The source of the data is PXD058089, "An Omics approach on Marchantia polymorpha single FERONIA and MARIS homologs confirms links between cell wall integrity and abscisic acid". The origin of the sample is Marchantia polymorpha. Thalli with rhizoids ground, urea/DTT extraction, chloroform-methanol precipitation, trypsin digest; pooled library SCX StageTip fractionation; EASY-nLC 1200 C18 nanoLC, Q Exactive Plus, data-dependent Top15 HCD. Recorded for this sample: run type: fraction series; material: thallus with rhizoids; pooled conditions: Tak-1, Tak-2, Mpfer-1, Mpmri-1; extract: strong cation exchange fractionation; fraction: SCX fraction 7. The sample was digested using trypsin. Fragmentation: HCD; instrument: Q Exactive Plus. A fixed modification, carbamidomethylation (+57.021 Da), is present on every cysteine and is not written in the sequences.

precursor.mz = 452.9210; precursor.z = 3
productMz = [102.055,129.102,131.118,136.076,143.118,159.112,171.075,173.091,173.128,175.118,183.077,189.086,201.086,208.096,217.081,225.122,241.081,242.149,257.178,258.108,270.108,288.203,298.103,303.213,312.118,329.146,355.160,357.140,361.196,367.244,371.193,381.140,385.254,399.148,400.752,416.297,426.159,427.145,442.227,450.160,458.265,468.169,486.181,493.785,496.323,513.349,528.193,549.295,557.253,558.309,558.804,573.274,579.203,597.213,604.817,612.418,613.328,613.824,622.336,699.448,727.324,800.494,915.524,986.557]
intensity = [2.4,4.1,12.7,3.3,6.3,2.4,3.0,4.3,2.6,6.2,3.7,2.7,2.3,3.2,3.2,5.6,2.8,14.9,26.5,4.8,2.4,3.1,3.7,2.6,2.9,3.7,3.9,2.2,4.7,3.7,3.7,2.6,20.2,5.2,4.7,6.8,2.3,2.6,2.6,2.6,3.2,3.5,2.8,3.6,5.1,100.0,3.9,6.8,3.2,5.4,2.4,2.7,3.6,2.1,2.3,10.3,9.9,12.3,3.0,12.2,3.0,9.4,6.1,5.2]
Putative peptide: IQEADTSVPLRK
Assignment confidence: 99%
Modified residues: none; Formula: C58H101N17O20; Calculated mass: 1355.7409 Da; Precursor error: +0.2 ppm; Bond coverage: 10 of 11; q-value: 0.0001; Observed mass: 1355.741 Da; Order not fixed by the main ion series: R11-K12
Marked peaks: 102.06 [E immonium]; 129.10 [y1-H2O]; 171.08 [internal-TS-H2O]; 173.09 [internal-EA-CO]; 183.08 [internal-EA-H2O]; 189.09 [internal-TS]; 201.09 [internal-EA]; 217.08 [internal-DT]; 225.12 [b2-NH3]; 242.15 [b2]; 257.18 [y4 2+]; 258.11 [internal-QE]; 303.21 [y2]; 329.15 [internal-QEA]; 367.24 [internal-PLR]; 371.19 [b3]; 400.75 [y7 2+]; 416.30 [y3]; 442.23 [b4]; 458.27 [y8 2+]; 493.79 [y9 2+]; 496.32 [y4-NH3]; 513.35 [y4]; 549.30 [y10-H2O 2+]; 557.25 [b5]; 558.31 [y10 2+]; 612.42 [y5]; 613.33 [y11-H2O 2+]; 613.82 [y11-NH3 2+]; 622.34 [y11 2+]; 699.45 [y6]; 727.32 [b7-H2O]; 800.49 [y7]; 915.52 [y8]; 986.56 [y9]